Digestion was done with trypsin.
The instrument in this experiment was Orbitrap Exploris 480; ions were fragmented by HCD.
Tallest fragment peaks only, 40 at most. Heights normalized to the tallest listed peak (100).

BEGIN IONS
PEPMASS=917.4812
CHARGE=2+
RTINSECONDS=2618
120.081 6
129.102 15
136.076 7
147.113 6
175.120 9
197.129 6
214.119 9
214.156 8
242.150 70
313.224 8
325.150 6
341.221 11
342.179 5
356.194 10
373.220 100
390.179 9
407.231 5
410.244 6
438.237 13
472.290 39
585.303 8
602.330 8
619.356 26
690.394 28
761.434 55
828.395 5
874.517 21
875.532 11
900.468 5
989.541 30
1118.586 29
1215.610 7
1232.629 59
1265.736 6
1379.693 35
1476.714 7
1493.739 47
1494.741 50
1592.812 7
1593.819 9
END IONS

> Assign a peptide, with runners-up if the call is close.
GAIVNFNEDIAAFVPTR
Assignment confidence: 0.99
Alternative assignments: n/a

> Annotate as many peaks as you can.
imm(F): 120.081
y1+: 175.120
internal VP: 197.129
internal VN: 214.119
a3+: 214.156
b3+: 242.150
a4+: 313.224
b4+: 341.221
y3-NH3+: 356.194
y3+: 373.220
b5-NH3+: 438.237
y4+: 472.290
b6-NH3+: 585.303
b6+: 602.330
y5+: 619.356
y6+: 690.394
y7+: 761.434
b8-NH3+: 828.395
y8+: 874.517
y9+: 989.541
y10+: 1118.586
b12+: 1215.610
y11+: 1232.629
y12+: 1379.693
y13-NH3+: 1476.714
y13+: 1493.739
y13+ 13C: 1494.741
y14+: 1592.812
y14+ 13C: 1593.819

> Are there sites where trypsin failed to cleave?
It has none.

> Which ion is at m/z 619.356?
m/z 619.356 represents y5+, namely the last 5 residues (FVPTR), charge 1+.

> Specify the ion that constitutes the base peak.
That peak, m/z 373.220, is y3+: the last 3 residues (PTR), charge 1+.